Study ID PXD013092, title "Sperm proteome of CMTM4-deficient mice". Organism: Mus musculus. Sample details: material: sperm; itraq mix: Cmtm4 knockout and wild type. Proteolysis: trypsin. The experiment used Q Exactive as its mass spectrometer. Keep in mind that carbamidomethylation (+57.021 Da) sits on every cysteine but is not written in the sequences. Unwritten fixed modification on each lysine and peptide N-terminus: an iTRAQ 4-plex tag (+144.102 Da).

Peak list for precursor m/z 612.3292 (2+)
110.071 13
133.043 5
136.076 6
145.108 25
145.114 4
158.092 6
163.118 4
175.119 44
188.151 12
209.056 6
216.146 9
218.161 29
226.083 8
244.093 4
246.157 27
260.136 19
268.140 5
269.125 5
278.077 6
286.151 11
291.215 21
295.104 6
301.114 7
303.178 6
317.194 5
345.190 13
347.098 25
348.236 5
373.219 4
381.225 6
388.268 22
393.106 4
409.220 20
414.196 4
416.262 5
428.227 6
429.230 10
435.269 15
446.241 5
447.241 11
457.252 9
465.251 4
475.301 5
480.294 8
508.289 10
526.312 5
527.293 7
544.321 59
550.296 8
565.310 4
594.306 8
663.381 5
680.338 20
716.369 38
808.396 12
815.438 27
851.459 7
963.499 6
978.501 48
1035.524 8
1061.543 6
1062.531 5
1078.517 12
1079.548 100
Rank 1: TYVGDQLQR (prob. 99%)
Modifications: only the fixed ones
Chemical formula: C50[13C]3H86N15[15N]O17
Precursor mass error: +0.9 ppm
Bond coverage: 8 of 8
Organism: Mus musculus
Order taken from the database: none
Peak assignments:
- y4, 544.321
- y8, 978.501
- y1, 175.119
- y6, 716.369
- a1, 218.161
- y7, 815.438
- b1, 246.157
- whole tag, 145.108
- b5, 680.338
- b2, 409.220
- b6, 808.396
- y2-NH3, 286.151
- b3, 508.289
- a3, 480.294
- internal GDQ, 301.114
- y4-NH3, 527.293
- y1-NH3, 158.092
- Y immonium, 136.076
- y2, 303.178
- a2, 381.225
- y3, 416.262
- y4-H2O, 526.312
- b4, 565.310
- internal DQ, 244.093
- internal GDQL, 414.196